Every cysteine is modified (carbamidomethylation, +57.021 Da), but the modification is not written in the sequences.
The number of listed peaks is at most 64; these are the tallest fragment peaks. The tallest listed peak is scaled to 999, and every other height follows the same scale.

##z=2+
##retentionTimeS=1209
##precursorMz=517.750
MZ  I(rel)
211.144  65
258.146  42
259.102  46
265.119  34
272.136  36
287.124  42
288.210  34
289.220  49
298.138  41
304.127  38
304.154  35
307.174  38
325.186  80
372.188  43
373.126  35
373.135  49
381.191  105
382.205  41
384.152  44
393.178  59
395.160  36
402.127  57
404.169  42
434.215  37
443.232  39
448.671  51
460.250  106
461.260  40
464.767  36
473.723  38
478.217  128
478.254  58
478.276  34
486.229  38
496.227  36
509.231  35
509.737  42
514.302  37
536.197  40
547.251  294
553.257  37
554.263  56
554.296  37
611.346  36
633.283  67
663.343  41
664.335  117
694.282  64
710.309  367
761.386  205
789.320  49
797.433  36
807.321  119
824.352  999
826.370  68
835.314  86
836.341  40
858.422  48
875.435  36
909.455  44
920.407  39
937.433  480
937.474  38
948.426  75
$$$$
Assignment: PLNYEENR
P(correct): 0.98
Other possibilities: n/a
Chemical formula: C44H67N13O16
Theoretical neutral mass: 1033.4829 Da
Explained intensity: 51%
Bonds covered: 4 of 7
Taxon: Homo sapiens
Neutral mass: 1033.485 Da
Order taken from the database: E5-R8
Ions assigned: 547.251 -> y4 | 710.309 -> y5 | 824.352 -> y6 | 937.433 -> y7 | 211.144 -> b2 | 325.186 -> b3 | 272.136 -> y2-NH3 | 265.119 -> y4-H2O^2+ | 807.321 -> y6-NH3 | 404.169 -> y6-NH3^2+ | 920.407 -> y7-NH3 | 307.174 -> b3-H2O | 509.231 -> parent-NH3^2+ | 373.135 -> internal-EEN | 536.197 -> internal-NYEE | 509.737 -> parent-NH3^2+ isotope

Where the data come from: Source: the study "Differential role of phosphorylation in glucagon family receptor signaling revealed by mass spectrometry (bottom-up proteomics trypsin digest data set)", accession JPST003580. Biological source: Homo sapiens. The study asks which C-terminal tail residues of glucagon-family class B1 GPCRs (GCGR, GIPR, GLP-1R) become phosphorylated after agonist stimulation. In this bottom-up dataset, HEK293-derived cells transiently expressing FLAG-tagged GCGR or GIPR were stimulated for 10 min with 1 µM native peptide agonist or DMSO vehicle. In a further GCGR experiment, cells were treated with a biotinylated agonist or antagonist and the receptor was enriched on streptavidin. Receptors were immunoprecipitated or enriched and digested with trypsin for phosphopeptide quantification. Recorded for this sample: strain: FreeStyle 293-F; material: cells; treatment: vehicle (DMSO); time: 10 min. Enzyme: trypsin.